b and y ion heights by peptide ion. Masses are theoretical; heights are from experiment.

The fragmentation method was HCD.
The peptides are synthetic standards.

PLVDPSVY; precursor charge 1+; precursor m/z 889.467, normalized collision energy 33
182.081	4% "y1"
211.144	59% "b2"
281.150	13% "y2"
310.213	18% "b3"
368.182	3% "y3"
425.239	100% "b4"
465.234	45% "y4"
522.292	5% "b5"
580.261	6% "y5"
609.324	11% "b6"
708.393	8% "b7"

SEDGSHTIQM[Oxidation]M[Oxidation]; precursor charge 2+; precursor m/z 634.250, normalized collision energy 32
166.053	100% "y1"
217.082	42% "b2"
313.089	92% "y2"
332.109	11% "b3"
441.147	10% "y3"
613.221	21% "b6"
714.269	45% "b7"
827.353	43% "b8"
955.412	77% "b9"
1102.447	12% "b10"

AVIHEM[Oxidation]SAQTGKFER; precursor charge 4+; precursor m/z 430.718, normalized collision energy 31
171.113	25% "b2"
175.119	25% "y1"
226.119	2% "y3²⁺"
290.166	2% "y4²⁺"
304.162	6% "y2"
318.677	10% "y5²⁺"
369.201	10% "y6²⁺"
421.256	1% "b4"
433.230	5% "y7²⁺"
451.230	36% "y3"
468.749	6% "y8²⁺"
479.558	100% "y12³⁺"
512.265	17% "y9²⁺"
517.252	52% "y13³⁺"
550.275	11% "y14³⁺"
579.325	12% "y4"
585.782	11% "y10²⁺"
636.346	38% "y5"
650.304	33% "y11²⁺"
718.833	22% "y12²⁺"
737.394	46% "y6"
865.453	17% "y7"
936.490	5% "y8"
1023.522	12% "y9"

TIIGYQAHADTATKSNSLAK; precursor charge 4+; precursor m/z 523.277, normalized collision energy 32
147.113	37% "y1"
215.139	80% "b2"
218.150	16% "y2"
374.222	7% "y7²⁺"
418.266	5% "y4"
424.745	12% "y8²⁺"
448.569	8% "y13³⁺"
472.248	9% "y14³⁺"
491.256	8% "b14³⁺"
510.788	33% "y10²⁺"
514.934	3% "y15³⁺"
520.267	7% "b15³⁺"
532.309	7% "y5"
558.281	6% "b16³⁺"
568.301	6% "y11²⁺"
569.288	33% "y16³⁺"
588.295	100% "y17³⁺"
603.820	21% "y12²⁺"
619.341	53% "y6"
625.990	91% "y18³⁺"
672.349	65% "y13²⁺"
707.868	83% "y14²⁺"
736.381	3% "b14²⁺"
747.436	15% "y7"
771.897	29% "y15²⁺"
848.484	23% "y8"
853.429	22% "y16²⁺"
881.940	90% "y17²⁺"
919.521	7% "y9"
1020.568	7% "y10"
1135.595	12% "y11"
1206.632	12% "y12"

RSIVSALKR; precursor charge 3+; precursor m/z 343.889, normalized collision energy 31
175.119	47% "y1"
208.653	6% "y3²⁺"
244.140	13% "b2"
244.171	9% "y4²⁺"
272.166	3% "b5²⁺"
287.687	10% "y5²⁺"
303.214	28% "y2"
337.221	1% "y6²⁺"
357.224	100% "b3"
416.298	37% "y3"
437.279	1% "y8²⁺"
456.293	26% "b4"
487.335	30% "y4"
543.325	15% "b5"
574.367	68% "y5"
614.362	10% "b6"
673.436	4% "y6"

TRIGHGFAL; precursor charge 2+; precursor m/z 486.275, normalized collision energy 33
132.102	9% "y1"
203.139	10% "y2"
258.156	3% "b2"
283.164	27% "b5²⁺"
311.675	100% "b6²⁺"
385.209	43% "b7²⁺"
407.229	1% "y4"
420.727	20% "b8²⁺"
428.262	5% "b4"
544.288	1% "y5"
565.320	14% "b5"
622.342	34% "b6"
769.410	8% "b7"
840.448	4% "b8"

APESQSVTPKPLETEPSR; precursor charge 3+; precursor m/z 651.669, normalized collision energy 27
169.097	24% "b2"
298.140	15% "b3"
359.204	13% "y3"
385.172	7% "b4"
464.740	46% "y8²⁺"
513.230	13% "b5"
528.788	7% "y9²⁺"
577.314	28% "y10²⁺"
589.294	13% "y5"
600.262	7% "b6"
627.838	37% "y11²⁺"
677.372	17% "y12²⁺"
699.331	7% "b7"
718.337	15% "y6"
720.888	61% "y13²⁺"
784.918	26% "y14²⁺"
800.378	15% "b8"
828.434	83% "y15²⁺"
831.421	9% "y7"
892.955	100% "y16²⁺"
928.473	52% "y8"
941.481	15% "y17²⁺"
1025.526	7% "b10"
1153.621	7% "y10"

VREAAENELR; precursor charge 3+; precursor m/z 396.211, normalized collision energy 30
175.119	55% "y1"
193.113	4% "b3²⁺"
228.632	9% "b4²⁺"
256.177	8% "b2"
264.150	2% "b5²⁺"
288.203	49% "y2"
385.219	29% "b3"
417.246	33% "y3"
456.257	86% "b4"
527.294	100% "b5"
531.289	73% "y4"
544.278	2% "y9²⁺"
656.336	33% "b6"
660.331	17% "y5"
770.379	9% "b7"

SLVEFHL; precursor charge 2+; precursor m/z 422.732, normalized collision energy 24
132.102	5% "y1"
201.123	39% "b2"
269.161	11% "y2"
300.192	3% "b3"
322.674	8% "y5²⁺"
379.216	3% "y6²⁺"
416.229	14% "y3"
545.272	25% "y4"
644.340	100% "y5"
757.424	1% "y6"

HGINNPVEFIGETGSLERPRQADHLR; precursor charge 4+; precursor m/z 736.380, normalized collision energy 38
175.119	47% "y1"
195.088	46% "b2"
268.632	6% "b5²⁺"
288.203	5% "y2"
299.167	3% "y7³⁺"
308.172	14% "b3"
317.159	13% "b6²⁺"
366.693	6% "b7²⁺"
383.551	3% "y9³⁺"
422.215	18% "b4"
425.262	76% "y3"
431.214	4% "b8²⁺"
496.773	5% "y8²⁺"
536.258	100% "b5"
540.289	4% "y4"
574.823	8% "y9²⁺"
607.982	4% "y16³⁺"
611.326	3% "y5"
694.699	3% "y18³⁺"
732.379	13% "b7"
739.385	5% "y6"
803.087	3% "y21³⁺"
818.437	7% "y14²⁺"
833.415	11% "b16²⁺"
861.421	21% "b8"
911.469	17% "y16²⁺"
968.011	4% "y17²⁺"
1008.490	11% "b9"
1041.546	6% "y18²⁺"
1106.067	5% "y19²⁺"

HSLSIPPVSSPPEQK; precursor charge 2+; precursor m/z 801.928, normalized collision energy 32
147.113	10% "y1"
225.098	44% "b2"
275.171	3% "y2"
338.182	15% "b3"
425.214	19% "b4"
501.267	6% "y4"
533.282	6% "y10²⁺"
538.298	23% "b5"
598.320	48% "y5"
685.352	9% "y6"
772.384	9% "y7"
871.452	2% "y8"
968.505	8% "y9"
1065.557	100% "y10"
1178.642	5% "y11"
1265.674	5% "y12"
1378.758	4% "y13"
1465.790	2% "y14"